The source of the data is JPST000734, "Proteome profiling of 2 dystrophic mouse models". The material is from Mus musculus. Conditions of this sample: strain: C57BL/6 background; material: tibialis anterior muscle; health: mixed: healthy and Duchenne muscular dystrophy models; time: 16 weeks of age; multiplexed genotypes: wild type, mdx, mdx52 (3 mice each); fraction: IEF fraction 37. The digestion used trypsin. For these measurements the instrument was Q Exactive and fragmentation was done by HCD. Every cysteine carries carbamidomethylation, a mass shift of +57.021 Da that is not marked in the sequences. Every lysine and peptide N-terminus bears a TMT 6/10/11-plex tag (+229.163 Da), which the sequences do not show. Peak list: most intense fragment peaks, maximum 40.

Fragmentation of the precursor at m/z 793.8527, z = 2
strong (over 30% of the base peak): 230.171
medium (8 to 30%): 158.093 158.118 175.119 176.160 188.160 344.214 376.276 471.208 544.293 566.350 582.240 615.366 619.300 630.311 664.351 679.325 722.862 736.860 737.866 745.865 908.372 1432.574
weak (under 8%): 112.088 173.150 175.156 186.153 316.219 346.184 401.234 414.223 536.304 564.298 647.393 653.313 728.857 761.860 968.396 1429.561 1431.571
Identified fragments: Imm-R-17 = 112.088 | y1-17 = 158.093 | y1 = 175.119 | intact tag = 230.171 | a1 = 316.219 | b1 = 344.214 | y4 = 346.184 | b2 = 401.234 | a3 = 536.304 | b3 = 564.298 | y6 = 619.300 | b4 = 679.325 | y8 = 908.372 | b6 = 968.396
Interpretation: NGYDCECLGGGR
Chance of being right: 99%
PTMs: only the fixed ones; Elemental formula: C60[13C]4H100N19[15N]O23S2; Monoisotopic mass: 1585.6816 Da; Cleavages seen: 7 of 11; Source protein: 14 kDa phosphohistidine phosphatase (Phpt1, Q9DAK9); Organism: Mus musculus; Precursor neutral mass: 1585.691 Da; Order not fixed by the main ion series: C5-E6, C7-L8